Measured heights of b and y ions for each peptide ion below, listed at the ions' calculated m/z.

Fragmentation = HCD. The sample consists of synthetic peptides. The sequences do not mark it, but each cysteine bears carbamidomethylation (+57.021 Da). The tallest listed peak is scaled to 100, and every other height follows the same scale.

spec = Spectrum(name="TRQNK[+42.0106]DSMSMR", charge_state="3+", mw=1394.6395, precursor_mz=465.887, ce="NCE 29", msms=[(175.119, 31, "y1"), (258.156, 17, "b2"), (306.159, 11, "y2"), (335.685, 33, "b5++"), (386.215, 9, "b3"), (393.191, 100, "y3"), (436.715, 7, "b7++"), (500.258, 35, "b4"), (524.232, 46, "y4"), (611.264, 87, "y5"), (670.363, 15, "b5"), (726.291, 67, "y6"), (785.390, 14, "b6"), (872.422, 12, "b7"), (896.396, 2, "y7")])

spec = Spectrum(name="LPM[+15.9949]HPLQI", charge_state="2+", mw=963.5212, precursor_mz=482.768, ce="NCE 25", msms=[(132.102, 15, "y1"), (211.144, 8, "b2"), (260.160, 29, "y2"), (296.649, 3, "b5++"), (353.191, 9, "b6++"), (373.245, 1, "y3"), (417.221, 100, "b7++"), (426.226, 82, "y7++"), (470.297, 20, "y4"), (495.238, 31, "b4"), (592.291, 14, "b5"), (607.356, 2, "y5"), (705.375, 54, "b6"), (754.392, 10, "y6"), (833.434, 22, "b7"), (851.444, 27, "y7")])

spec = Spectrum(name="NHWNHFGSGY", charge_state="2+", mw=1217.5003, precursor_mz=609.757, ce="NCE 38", msms=[(182.081, 36, "y1"), (239.103, 27, "y2"), (252.109, 100, "b2"), (326.135, 6, "y3"), (345.149, 12, "b5++"), (383.156, 3, "y4"), (418.683, 2, "b6++"), (438.188, 53, "b3"), (447.194, 4, "b7++"), (530.225, 4, "y5"), (552.231, 22, "b4"), (667.283, 11, "y6"), (689.290, 16, "b5"), (781.326, 4, "y7"), (836.359, 2, "b6"), (893.380, 1, "b7"), (967.406, 4, "y8")])

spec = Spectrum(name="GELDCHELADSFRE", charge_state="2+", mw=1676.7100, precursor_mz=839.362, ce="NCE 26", msms=[(148.060, 8, "y1"), (187.071, 7, "b2"), (415.182, 13, "b4"), (538.262, 72, "y4"), (552.259, 10, "y9++"), (632.275, 100, "y10++"), (653.289, 36, "y5"), (689.788, 16, "y11++"), (724.326, 60, "y6"), (746.330, 87, "y12++"), (765.836, 42, "b13++"), (837.410, 49, "y7"), (841.315, 45, "b7"), (954.399, 40, "b8"), (966.453, 52, "y8"), (1025.436, 26, "b9"), (1103.512, 39, "y9"), (1140.463, 49, "b10")])

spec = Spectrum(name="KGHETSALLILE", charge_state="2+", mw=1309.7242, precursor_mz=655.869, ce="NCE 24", msms=[(148.060, 8, "y1"), (261.145, 60, "y2"), (374.229, 8, "y3"), (412.717, 6, "b8++"), (452.225, 1, "b4"), (469.259, 61, "b9++"), (487.313, 2, "y4"), (525.801, 100, "b10++"), (582.343, 44, "b11++"), (711.342, 2, "b7"), (824.426, 9, "b8"), (937.510, 40, "b9"), (1050.594, 55, "b10"), (1163.678, 3, "b11")])

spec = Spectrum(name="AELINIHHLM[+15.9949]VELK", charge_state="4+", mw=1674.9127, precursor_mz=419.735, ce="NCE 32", msms=[(147.113, 67, "y1"), (201.087, 84, "b2"), (260.197, 94, "y2"), (314.171, 13, "b3"), (341.520, 1, "y8+++"), (374.717, 2, "y6++"), (379.215, 2, "y9+++"), (389.239, 12, "y3"), (417.229, 9, "y10+++"), (427.255, 3, "b4"), (443.247, 29, "y7++"), (454.924, 9, "y11+++"), (464.754, 1, "b8++"), (488.308, 16, "y4"), (492.618, 4, "y12+++"), (511.776, 100, "y8++"), (521.296, 3, "b9++"), (541.298, 9, "b5"), (568.318, 25, "y9++"), (625.340, 100, "y10++"), (635.343, 19, "y5"), (681.882, 47, "y11++"), (738.424, 3, "y12++"), (748.427, 28, "y6"), (885.486, 47, "y7"), (928.500, 2, "b8"), (1022.545, 17, "y8"), (1135.629, 1, "y9")])

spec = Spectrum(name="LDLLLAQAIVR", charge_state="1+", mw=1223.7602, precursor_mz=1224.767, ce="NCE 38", msms=[(175.119, 39, "y1"), (229.118, 24, "b2"), (274.187, 7, "y2"), (342.202, 100, "b3"), (387.271, 6, "y3"), (455.286, 44, "b4"), (458.309, 9, "y4"), (568.370, 12, "b5"), (586.367, 5, "y5"), (639.408, 8, "b6"), (657.404, 6, "y6"), (767.466, 3, "b7"), (770.488, 3, "y7"), (838.503, 6, "b8"), (883.572, 2, "y8"), (996.656, 46, "y9"), (1111.683, 1, "y10")])

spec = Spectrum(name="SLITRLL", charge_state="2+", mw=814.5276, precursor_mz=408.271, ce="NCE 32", msms=[(201.123, 16, "b2"), (245.186, 1, "y2"), (308.213, 2, "y5++"), (401.287, 4, "y3"), (502.335, 53, "y4"), (571.356, 2, "b5"), (615.419, 100, "y5"), (728.503, 2, "y6")])